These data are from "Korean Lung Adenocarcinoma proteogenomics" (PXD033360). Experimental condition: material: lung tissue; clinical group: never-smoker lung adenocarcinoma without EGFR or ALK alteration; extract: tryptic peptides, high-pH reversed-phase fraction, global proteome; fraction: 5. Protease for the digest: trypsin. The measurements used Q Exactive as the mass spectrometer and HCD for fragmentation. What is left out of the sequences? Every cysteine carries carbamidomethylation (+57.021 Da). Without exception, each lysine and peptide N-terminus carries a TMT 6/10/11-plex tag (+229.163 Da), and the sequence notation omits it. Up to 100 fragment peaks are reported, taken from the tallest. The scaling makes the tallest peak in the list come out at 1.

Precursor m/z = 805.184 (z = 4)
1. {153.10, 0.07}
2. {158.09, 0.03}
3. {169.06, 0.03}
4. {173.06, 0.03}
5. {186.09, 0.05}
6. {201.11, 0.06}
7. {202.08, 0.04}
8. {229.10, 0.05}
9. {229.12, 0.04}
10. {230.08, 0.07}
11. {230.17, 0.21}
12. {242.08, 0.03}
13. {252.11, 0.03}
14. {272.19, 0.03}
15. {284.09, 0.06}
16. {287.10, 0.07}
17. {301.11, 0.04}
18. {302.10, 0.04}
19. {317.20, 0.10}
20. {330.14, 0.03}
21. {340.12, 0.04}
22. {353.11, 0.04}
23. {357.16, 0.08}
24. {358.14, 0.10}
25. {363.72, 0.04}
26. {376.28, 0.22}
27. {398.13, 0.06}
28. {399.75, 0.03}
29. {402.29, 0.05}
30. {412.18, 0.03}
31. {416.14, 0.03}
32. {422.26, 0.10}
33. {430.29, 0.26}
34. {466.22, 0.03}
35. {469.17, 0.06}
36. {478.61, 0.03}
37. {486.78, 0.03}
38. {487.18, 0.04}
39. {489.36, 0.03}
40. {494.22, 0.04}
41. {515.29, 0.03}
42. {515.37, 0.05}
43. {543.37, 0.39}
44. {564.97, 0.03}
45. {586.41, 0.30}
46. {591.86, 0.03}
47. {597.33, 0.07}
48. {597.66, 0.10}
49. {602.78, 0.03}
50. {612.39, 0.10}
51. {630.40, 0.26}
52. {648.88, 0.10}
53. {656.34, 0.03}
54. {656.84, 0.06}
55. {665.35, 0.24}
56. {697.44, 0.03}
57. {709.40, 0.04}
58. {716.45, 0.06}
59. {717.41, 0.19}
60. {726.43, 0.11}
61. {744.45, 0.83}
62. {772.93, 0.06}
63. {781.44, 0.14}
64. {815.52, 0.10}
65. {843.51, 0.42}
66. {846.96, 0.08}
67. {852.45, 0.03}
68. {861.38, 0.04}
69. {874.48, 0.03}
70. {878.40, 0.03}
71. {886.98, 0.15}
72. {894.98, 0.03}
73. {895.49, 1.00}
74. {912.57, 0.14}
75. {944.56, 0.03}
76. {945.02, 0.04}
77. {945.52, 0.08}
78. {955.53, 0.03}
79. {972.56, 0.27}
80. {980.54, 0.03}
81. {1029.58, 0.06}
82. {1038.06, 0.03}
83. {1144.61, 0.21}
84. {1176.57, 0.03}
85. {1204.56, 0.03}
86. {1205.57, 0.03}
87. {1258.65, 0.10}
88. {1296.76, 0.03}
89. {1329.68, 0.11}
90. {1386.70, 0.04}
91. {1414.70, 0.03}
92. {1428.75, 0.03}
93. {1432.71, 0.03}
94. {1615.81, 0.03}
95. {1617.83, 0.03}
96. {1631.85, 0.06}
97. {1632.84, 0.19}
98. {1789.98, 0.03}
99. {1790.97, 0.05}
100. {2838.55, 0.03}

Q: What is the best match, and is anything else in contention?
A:
1. SLLSNVEGDNAVPMQHNNRPTQPLK	99%

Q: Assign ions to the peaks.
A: {"158.09": "internal-NA-CO", "173.06": "internal-GD", "186.09": "internal-NA", "201.11": "internal-PM-CO", "202.08": "internal-SN", "229.10": "internal-PM", "229.12": "internal-VE", "230.08": "internal-DN", "230.17": "cleaved tag", "252.11": "internal-HN", "284.09": "internal-EGD-H2O", "287.10": "internal-GDN", "301.11": "internal-DNA", "302.10": "internal-EGD", "317.20": "b1", "357.16": "internal-PMQ", "358.14": "internal-GDNA", "376.28": "y1", "399.75": "y5-NH3²⁺", "402.29": "a2", "416.14": "internal-EGDN", "430.29": "b2", "478.61": "y10³⁺", "489.36": "y2", "494.22": "internal-PMQH", "515.37": "a3", "543.37": "b3", "564.97": "y12³⁺", "586.41": "y3", "591.86": "y8²⁺", "597.33": "y13³⁺", "597.66": "y13³⁺ 13C", "612.39": "b4-H2O", "630.40": "b4", "648.88": "y9²⁺", "697.44": "y4-NH3", "716.45": "a5", "717.41": "y10²⁺", "726.43": "b5-H2O", "744.45": "b5", "772.93": "y11-NH3²⁺", "781.44": "y11²⁺", "815.52": "y5", "843.51": "b6", "846.96": "y12²⁺", "886.98": "y13-NH3²⁺", "895.49": "y13²⁺", "912.57": "y6", "944.56": "a7", "945.02": "y14²⁺", "945.52": "y14²⁺ 13C", "955.53": "b7-NH3", "972.56": "b7", "980.54": "y15²⁺", "1029.58": "b8", "1144.61": "b9", "1258.65": "b10", "1296.76": "y9", "1329.68": "b11", "1428.75": "b12", "1789.98": "y13"}

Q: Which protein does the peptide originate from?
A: Carbonic anhydrase 1 (CA1, P00915), residues 229 to 253.